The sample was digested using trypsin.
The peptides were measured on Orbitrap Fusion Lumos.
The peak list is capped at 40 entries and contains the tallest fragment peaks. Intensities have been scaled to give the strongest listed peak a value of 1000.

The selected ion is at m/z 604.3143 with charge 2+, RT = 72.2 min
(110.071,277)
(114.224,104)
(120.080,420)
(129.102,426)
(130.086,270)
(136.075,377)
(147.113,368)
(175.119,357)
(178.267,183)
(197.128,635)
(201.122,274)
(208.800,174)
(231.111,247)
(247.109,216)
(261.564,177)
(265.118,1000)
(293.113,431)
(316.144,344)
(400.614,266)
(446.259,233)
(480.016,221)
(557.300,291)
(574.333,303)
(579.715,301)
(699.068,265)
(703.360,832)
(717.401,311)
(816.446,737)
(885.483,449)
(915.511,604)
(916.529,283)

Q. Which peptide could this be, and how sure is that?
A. {"EYVIEQALDK": "secure, 99%"}

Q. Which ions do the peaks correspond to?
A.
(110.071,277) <none>
(114.224,104) <none>
(120.080,420) <none>
(129.102,426) <y1-H2O>
(130.086,270) <y1-NH3>
(136.075,377) <Y immonium>
(147.113,368) <y1>
(175.119,357) <none>
(178.267,183) <none>
(197.128,635) <none>
(201.122,274) <none>
(208.800,174) <none>
(231.111,247) <none>
(247.109,216) <none>
(261.564,177) <none>
(265.118,1000) <a2>
(293.113,431) <b2>
(316.144,344) <none>
(400.614,266) <none>
(446.259,233) <y4>
(480.016,221) <none>
(557.300,291) <y5-NH3>
(574.333,303) <none>
(579.715,301) <none>
(699.068,265) <none>
(703.360,832) <y6>
(717.401,311) <none>
(816.446,737) <y7>
(885.483,449) <none>
(915.511,604) <y8>
(916.529,283) <none>

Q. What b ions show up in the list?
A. b2.

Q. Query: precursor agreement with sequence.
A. +0.7 ppm, based on a calculated m/z of 604.3139.